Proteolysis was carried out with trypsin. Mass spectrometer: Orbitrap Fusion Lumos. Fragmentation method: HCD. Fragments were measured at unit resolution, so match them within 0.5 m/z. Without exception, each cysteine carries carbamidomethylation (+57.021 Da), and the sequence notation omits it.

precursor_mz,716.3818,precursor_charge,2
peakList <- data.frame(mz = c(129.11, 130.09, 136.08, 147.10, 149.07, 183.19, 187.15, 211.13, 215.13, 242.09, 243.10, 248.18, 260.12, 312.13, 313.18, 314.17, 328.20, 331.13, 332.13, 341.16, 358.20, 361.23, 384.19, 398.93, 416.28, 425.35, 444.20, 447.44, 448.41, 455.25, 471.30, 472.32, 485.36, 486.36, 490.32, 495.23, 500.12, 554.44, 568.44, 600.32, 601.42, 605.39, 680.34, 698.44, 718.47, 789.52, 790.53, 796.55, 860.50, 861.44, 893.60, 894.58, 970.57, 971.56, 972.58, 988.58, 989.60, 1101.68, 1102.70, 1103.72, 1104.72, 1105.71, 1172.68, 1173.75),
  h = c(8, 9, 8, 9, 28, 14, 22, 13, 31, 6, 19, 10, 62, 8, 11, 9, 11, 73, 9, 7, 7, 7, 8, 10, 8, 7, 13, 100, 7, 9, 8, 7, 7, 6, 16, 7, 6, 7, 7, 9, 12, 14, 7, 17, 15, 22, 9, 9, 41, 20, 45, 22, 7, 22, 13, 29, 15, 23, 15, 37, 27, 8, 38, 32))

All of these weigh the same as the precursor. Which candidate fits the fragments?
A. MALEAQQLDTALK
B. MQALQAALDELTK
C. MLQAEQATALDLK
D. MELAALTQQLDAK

Answer: B

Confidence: very high
Peak labels:
m/z 129.11: y1-H2O
m/z 130.09: y1-NH3
m/z 147.10: y1
m/z 242.09: b2-H2O
m/z 243.10: b2-NH3
m/z 248.18: y2
m/z 260.12: b2
m/z 313.18: b3-H2O
m/z 331.13: b3
m/z 361.23: y3
m/z 416.28: a4
m/z 444.20: b4
m/z 490.32: y4
m/z 554.44: b5-H2O
m/z 605.39: y5
m/z 718.47: y6
m/z 789.52: y7
m/z 790.53: y7 M+1
m/z 860.50: y8
m/z 861.44: y8 M+1
m/z 970.57: y9-H2O
m/z 971.56: y9-NH3
m/z 972.58: y9-NH3 M+1
m/z 988.58: y9
m/z 989.60: y9 M+1
m/z 1101.68: y10
m/z 1102.70: y10 M+1
m/z 1172.68: y11
m/z 1173.75: y11 M+1